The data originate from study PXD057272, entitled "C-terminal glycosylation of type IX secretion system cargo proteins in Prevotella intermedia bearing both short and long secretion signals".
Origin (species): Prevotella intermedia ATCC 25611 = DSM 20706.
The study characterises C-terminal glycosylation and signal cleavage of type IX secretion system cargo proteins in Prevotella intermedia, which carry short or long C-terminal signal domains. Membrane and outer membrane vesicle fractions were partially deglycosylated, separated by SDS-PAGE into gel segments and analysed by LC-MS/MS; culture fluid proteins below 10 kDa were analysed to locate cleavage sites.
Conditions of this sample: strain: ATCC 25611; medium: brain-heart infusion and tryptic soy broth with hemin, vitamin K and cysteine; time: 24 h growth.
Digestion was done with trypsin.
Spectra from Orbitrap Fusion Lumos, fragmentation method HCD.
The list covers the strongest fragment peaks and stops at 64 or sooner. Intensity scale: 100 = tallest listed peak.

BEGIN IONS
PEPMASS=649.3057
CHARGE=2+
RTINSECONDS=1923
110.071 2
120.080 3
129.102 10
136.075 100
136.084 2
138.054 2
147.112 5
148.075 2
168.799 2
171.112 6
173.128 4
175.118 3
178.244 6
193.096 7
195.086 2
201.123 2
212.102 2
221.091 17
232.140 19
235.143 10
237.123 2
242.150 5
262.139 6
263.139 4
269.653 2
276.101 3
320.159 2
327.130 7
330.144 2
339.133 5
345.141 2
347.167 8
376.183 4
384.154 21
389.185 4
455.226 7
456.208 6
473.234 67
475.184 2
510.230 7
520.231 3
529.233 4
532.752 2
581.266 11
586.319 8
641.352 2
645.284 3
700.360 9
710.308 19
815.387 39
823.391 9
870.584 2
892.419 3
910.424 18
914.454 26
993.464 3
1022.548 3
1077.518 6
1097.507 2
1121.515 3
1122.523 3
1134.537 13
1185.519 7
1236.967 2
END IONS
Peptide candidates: {"YGYVDNLPNDK": "99%"}
Modified residues: none | Error: -1.4 ppm | Matched intensity: 66% | Bonds covered: 10 of 10 | Observed mass: 1296.597 Da
Peak assignments: 136.075 (imm Y), 473.234 (y4), 815.387 (y7), 914.454 (y8), 384.154 (b3), 221.091 (b2), 1134.537 (y10), 129.102 (y1-18), 235.143 (internal YV-28), 700.360 (y6), 586.319 (y5), 455.226 (y4-18), 193.096 (a2), 327.130 (internal PND), 1077.518 (y9), 262.139 (y2), 456.208 (y4-17), 147.112 (y1), 263.139 (internal YV), 376.183 (y3), 212.102 (internal PN), 320.159 (internal GYV)
Apparently also in the isolation window: IGAM(+15.99)SLEAYDGR, 2+, precursor 649.81. Ions: 171.112 (b2), 175.118 (y1), 232.140 (y2), 242.150 (b3), 347.167 (y3), 389.185 (b4), 510.230 (y4), 581.266 (y5), 710.308 (y6), 823.391 (y7), 910.424 (y8), 1185.519 (y11)